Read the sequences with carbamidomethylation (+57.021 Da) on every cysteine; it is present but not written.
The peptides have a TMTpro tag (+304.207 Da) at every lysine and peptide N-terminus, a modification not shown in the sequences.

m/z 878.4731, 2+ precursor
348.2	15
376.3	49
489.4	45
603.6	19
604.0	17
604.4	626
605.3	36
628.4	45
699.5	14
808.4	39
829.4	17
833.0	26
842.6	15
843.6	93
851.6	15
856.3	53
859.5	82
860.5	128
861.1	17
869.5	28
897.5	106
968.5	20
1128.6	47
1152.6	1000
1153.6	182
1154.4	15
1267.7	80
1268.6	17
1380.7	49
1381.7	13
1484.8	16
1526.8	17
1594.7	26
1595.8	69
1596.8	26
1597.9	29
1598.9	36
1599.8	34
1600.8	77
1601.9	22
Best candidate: ALDPSAPTAPCVPR (near certain)
Mods: only the fixed ones
Theoretical neutral mass: 1754.9310 Da
Precursor error: +0.4 ppm
Matched intensity: 75%
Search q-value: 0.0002
Organism: Streptomyces formicae
Order not shown by the fragments: P4-S5, P7-T8, P10-V12, P13-R14
Fragment ions: 1152.6 y11, 604.4 b3, 1153.6 y11 M+1, 897.5 y8, 859.5 b6, 1267.7 y12, 1380.7 y13, 376.3 b1, 1128.6 b9, 628.4 y5, 489.4 b2, 605.3 b3 M+1, 869.5 precursor-H2O^2, 968.5 y9, 1268.6 y12 M+1, 1484.8 b12, 699.5 y6, 1381.7 y13 M+1

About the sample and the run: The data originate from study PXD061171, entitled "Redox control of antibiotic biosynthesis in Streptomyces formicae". Sample: Streptomyces formicae. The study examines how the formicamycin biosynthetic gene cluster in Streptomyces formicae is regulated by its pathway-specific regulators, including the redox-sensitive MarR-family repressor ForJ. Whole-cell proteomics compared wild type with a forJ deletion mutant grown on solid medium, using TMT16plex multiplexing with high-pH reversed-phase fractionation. Sample conditions: material: whole-cell biomass; medium: SFM agar; time: 5 days growth. Proteins were cut into peptides with trypsin. MS/MS on Orbitrap Eclipse, fragmentation by CID. Fragment masses are of low resolution, good to about 0.5 m/z.